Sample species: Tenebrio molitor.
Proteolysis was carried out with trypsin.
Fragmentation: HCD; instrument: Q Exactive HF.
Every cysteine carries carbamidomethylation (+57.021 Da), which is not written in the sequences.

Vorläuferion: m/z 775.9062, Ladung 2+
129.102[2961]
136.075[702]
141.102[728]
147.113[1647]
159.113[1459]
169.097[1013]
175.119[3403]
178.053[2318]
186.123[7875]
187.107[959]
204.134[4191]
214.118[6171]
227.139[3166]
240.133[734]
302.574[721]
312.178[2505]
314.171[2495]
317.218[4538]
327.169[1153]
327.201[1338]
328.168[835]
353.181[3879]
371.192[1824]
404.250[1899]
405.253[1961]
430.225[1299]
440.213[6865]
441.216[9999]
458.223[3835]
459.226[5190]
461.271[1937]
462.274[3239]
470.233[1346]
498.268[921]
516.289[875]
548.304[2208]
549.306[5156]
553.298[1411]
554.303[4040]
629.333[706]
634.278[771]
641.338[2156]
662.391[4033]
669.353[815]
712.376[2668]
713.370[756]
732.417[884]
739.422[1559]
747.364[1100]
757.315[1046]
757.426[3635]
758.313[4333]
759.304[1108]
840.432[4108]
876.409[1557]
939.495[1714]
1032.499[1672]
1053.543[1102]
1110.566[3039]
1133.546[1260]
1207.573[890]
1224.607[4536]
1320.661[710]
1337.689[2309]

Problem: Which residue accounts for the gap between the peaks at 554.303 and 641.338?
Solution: Difference 87.035, in line with serine (S) (residue mass 87.032).

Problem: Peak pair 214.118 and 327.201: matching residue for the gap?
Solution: Spacing 113.083 -> leucine or isoleucine (L/I), residue mass 113.084.

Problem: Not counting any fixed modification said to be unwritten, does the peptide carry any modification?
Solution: No modifications to list.

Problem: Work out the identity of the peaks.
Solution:
175.119: y1
312.178: y2
441.216: y3
554.303: y4
641.338: y5
712.376: y6
840.432: y7
939.495: y8
1053.543: y9
1110.566: y10
1224.607: y11
1337.689: y12
669.353: y12²⁺
214.118: b2
327.201: b3
498.268: b5
1207.573: y11-NH3
1320.661: y12-NH3
186.123: a2

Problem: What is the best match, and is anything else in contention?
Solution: NVLNGNVQASLEHR
Match probability: 0.99
Other candidates: n/a